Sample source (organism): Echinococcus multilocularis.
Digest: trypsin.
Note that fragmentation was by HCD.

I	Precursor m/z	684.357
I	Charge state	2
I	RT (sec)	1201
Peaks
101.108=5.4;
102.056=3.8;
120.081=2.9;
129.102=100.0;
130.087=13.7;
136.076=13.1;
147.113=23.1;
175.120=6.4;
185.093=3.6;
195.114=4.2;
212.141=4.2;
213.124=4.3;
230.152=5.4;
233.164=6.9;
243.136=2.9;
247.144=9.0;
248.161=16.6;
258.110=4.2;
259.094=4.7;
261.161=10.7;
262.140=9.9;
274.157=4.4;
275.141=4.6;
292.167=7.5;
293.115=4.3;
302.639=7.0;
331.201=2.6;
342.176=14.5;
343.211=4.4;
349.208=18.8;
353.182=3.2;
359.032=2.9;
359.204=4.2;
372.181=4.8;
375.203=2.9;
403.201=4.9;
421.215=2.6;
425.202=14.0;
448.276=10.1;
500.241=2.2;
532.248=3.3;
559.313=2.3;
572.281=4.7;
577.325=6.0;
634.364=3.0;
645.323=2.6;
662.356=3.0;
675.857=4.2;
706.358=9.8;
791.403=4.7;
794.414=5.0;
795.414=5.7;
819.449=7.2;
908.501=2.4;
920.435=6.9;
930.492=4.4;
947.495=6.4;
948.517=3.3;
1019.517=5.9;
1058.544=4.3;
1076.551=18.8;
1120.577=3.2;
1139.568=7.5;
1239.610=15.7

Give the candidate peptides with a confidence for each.
KYEQLEEVTTK, very strong

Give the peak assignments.
y1-18 at 129.102, y1 at 147.113, y9 at 1076.551, y3 at 349.208, y2 at 248.161, y10 at 1239.610, y1-17 at 130.087, Y immonium at 136.076, y4 at 448.276, y6 at 706.358, b2 at 292.167, y7 at 819.449, b7 at 920.435, y8 at 947.495, y5 at 577.325, b8 at 1019.517, a1 at 101.108, y2-18 at 230.152, b3-18 at 403.201, internal LEE at 372.181, internal EE at 259.094, b6 at 791.403, b2-17 at 275.141, b2-18 at 274.157, y8-17 at 930.492, internal YE at 293.115, y9-18 at 1058.544, internal EQ at 258.110, E immonium at 102.056, b4-17 at 532.248, b5 at 662.356, internal LE at 243.136, b5-17 at 645.323, b3 at 421.215, y3-18 at 331.201, y5-18 at 559.313

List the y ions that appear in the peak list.
y1, y2, y3, y4, y5, y6, y7, y8, y9 and y10.

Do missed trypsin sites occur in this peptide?
Yes, 1; the enzyme did not cut after K1.

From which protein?
Spectrin alpha actinin (EmuJ_000151600, A0A087VZH0), residues 1176 to 1186.